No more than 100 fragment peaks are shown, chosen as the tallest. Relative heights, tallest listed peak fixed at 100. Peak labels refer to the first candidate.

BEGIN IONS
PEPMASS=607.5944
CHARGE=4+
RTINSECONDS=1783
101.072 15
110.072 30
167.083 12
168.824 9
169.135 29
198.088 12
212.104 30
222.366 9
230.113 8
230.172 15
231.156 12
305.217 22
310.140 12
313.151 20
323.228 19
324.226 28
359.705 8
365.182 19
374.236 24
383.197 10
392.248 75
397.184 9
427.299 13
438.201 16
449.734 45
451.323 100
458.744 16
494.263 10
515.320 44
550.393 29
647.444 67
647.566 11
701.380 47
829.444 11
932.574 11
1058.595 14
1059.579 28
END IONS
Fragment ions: 101.072 (imm(Q)), 212.104 (int(PN)), 305.217 (intact tag), 310.140 (int(PPD)), 313.151 (int(PNT)), 324.226 (y3^2), 383.197 (int(TPPS)), 392.248 (b1), 438.201 (int(PPDQ)), 451.323 (y1), 515.320 (y7^2), 550.393 (y2), 647.444 (y3), 701.380 (b4), 829.444 (b5), 932.574 (y6)
Putative peptide: [+304.2071]-SPPDQSAVPNTPPSTPVK[+304.2071] (confidence 90%)
Chemical formula: C95[13C]14H177N23[15N]4O34; Theoretical neutral mass: 2426.3302 Da; Precursor error: +7.5 ppm; Matched intensity: 60%; Bonds covered: 8 of 17; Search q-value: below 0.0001; Order not shown by the fragments: P2-D4, S6-T11, P13-T15

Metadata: The sample is from Mus musculus. Recorded for this sample: material: medial prefrontal cortex. Proteins were subjected to digestion with trypsin. Run on Orbitrap Fusion Lumos.